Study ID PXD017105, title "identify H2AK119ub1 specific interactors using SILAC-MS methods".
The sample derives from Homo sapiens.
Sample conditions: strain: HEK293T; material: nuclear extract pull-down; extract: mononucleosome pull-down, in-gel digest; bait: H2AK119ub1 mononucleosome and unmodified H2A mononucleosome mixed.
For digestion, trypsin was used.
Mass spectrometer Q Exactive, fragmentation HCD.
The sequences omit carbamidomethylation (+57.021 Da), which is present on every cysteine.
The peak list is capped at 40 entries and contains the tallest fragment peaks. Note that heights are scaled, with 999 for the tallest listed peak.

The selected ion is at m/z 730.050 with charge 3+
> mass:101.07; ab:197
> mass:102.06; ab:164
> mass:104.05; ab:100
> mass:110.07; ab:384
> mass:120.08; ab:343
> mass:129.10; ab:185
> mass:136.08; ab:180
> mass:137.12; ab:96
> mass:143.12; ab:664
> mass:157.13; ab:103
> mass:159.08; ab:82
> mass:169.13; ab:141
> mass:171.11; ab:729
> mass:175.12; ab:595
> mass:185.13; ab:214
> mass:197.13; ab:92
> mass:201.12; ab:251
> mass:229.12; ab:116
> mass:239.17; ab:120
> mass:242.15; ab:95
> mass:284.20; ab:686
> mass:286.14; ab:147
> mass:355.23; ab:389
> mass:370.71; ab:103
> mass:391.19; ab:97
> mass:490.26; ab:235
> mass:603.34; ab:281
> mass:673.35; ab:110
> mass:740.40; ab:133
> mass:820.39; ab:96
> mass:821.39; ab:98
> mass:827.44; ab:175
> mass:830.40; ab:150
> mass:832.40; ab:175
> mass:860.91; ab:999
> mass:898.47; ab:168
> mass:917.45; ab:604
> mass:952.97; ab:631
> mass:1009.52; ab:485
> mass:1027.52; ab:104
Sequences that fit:
1. AVLALGGSLAGSAAEASHLVTDR with a sodium ion in place of a proton (+21.982 Da) (unlocalised), probability 0.90
Species: Homo sapiens
Peaks accounted for:
> mass:101.07; ab:197; label:?
> mass:102.06; ab:164; label:?
> mass:104.05; ab:100; label:?
> mass:110.07; ab:384; label:imm H
> mass:120.08; ab:343; label:?
> mass:129.10; ab:185; label:?
> mass:136.08; ab:180; label:?
> mass:137.12; ab:96; label:?
> mass:143.12; ab:664; label:a2
> mass:157.13; ab:103; label:int LA-CO
> mass:159.08; ab:82; label:int SA
> mass:169.13; ab:141; label:?
> mass:171.11; ab:729; label:b2
> mass:175.12; ab:595; label:y1
> mass:185.13; ab:214; label:int LA
> mass:197.13; ab:92; label:?
> mass:201.12; ab:251; label:int SL
> mass:229.12; ab:116; label:?
> mass:239.17; ab:120; label:?
> mass:242.15; ab:95; label:int ALG
> mass:284.20; ab:686; label:b3
> mass:286.14; ab:147; label:?
> mass:355.23; ab:389; label:b4
> mass:370.71; ab:103; label:y6++
> mass:391.19; ab:97; label:y3
> mass:490.26; ab:235; label:y4
> mass:603.34; ab:281; label:y5
> mass:673.35; ab:110; label:y21+++
> mass:740.40; ab:133; label:y6
> mass:820.39; ab:96; label:?
> mass:821.39; ab:98; label:?
> mass:827.44; ab:175; label:y7
> mass:830.40; ab:150; label:?
> mass:832.40; ab:175; label:y17++
> mass:860.91; ab:999; label:y18++
> mass:898.47; ab:168; label:y8
> mass:917.45; ab:604; label:y19++
> mass:952.97; ab:631; label:y20++
> mass:1009.52; ab:485; label:y21++
> mass:1027.52; ab:104; label:?